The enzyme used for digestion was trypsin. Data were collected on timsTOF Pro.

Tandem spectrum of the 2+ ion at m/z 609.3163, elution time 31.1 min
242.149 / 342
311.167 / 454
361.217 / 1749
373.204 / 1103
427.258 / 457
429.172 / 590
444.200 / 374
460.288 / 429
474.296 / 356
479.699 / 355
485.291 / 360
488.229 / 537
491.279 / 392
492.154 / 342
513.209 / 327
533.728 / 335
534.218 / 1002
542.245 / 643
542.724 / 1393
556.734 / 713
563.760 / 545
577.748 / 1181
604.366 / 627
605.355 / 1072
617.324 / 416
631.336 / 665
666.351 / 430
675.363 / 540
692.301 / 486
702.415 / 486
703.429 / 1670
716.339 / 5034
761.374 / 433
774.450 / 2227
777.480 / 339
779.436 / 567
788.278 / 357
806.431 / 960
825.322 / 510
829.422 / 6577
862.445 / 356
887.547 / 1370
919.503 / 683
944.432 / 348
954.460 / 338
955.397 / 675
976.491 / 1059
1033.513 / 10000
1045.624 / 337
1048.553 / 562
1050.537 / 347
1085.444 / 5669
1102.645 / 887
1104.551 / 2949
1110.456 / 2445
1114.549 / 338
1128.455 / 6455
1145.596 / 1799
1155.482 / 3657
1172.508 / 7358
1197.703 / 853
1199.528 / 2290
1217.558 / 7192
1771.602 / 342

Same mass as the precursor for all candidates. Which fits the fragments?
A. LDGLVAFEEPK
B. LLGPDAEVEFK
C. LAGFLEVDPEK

Chosen: C (LAGFLEVDPEK).

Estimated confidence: near certain, 99%
Fragment matches:
* 242.149 = b3
* 373.204 = y3
* 488.229 = y4
* 631.336 = b6
* 716.339 = y6
* 829.422 = y7
* 976.491 = y8
* 1033.513 = y9
* 1104.551 = y10